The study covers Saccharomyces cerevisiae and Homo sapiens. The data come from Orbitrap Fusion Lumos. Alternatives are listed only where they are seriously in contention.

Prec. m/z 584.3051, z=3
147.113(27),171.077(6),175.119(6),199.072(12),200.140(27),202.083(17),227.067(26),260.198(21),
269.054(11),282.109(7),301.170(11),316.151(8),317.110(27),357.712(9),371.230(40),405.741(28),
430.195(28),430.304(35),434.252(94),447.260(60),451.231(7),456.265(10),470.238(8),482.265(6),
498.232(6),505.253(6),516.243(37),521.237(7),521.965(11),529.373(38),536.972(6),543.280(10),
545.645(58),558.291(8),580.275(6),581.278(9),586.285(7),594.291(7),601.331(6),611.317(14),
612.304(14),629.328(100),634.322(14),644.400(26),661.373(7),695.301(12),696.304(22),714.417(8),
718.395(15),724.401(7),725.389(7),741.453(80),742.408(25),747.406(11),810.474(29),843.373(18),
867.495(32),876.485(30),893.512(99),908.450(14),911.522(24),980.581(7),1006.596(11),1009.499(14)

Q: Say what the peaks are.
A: 147.113 -> y(1) | 260.198 -> y(2) | 430.304 -> y(4) | 529.373 -> y(5) | 644.400 -> y(6) | 741.453 -> y(7) | 371.230 -> y(7)++ | 908.450 -> y(8) | 1009.499 -> y(9) | 505.253 -> y(9)++ | 200.140 -> b(2) | 516.243 -> b(5) | 629.328 -> b(6) | 742.408 -> b(7) | 810.474 -> y(8)-H3PO4 | 405.741 -> y(8)-H3PO4++ | 911.522 -> y(9)-H3PO4 | 456.265 -> y(9)-H3PO4++ | 498.232 -> b(5)-H2O | 611.317 -> b(6)-H2O | 612.304 -> b(6)-NH3 | 724.401 -> b(7)-H2O | 725.389 -> b(7)-NH3 | 601.331 -> a(6) | 714.417 -> a(7) | 202.083 -> int. NS | 269.054 -> int. TS(+79.97) | 316.151 -> int. SDL | 317.110 -> int. NSD | 430.195 -> int. NSDL | 482.265 -> int. PDVGL

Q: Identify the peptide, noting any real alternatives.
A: AKNSDLLTS(+79.97)PDVGLLK
Estimated probability: 0.99